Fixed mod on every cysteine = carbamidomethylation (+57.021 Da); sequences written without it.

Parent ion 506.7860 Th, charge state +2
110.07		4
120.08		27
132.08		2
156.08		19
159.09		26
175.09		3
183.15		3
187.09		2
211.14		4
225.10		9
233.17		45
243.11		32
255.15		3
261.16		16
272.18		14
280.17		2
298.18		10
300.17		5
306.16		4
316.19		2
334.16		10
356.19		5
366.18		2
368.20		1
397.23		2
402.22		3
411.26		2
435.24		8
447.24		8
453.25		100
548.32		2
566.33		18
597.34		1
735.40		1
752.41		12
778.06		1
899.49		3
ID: IFWIPLSH (99%)
PTMs: none
Molecular formula: C52H73N11O10
Calculated mass: 1011.5542 Da
Precursor mass error: +3.2 ppm
Bonds covered: 7 of 7
Protein's organism: Homo sapiens
Observed mass: 1011.557 Da
Order not shown by the fragments: none
Peak labels: 156.08 (y1); 243.11 (y2); 356.19 (y3); 453.25 (y4); 566.33 (y5); 752.41 (y6); 899.49 (y7); 261.16 (b2); 447.24 (b3); 225.10 (y2-H2O); 435.24 (y4-H2O); 548.32 (y5-H2O); 233.17 (a2); 183.15 (int IP-CO); 211.14 (int IP); 272.18 (int WI-CO); 280.17 (int PLS-H2O); 298.18 (int PLS); 300.17 (int WI); 306.16 (int FW-CO); 334.16 (int FW); 397.23 (int WIP); 411.26 (int IPLS); 110.07 (H immonium); 120.08 (F immonium); 159.09 (W immonium)

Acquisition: Species sampled: Homo sapiens. Fragmented using HCD.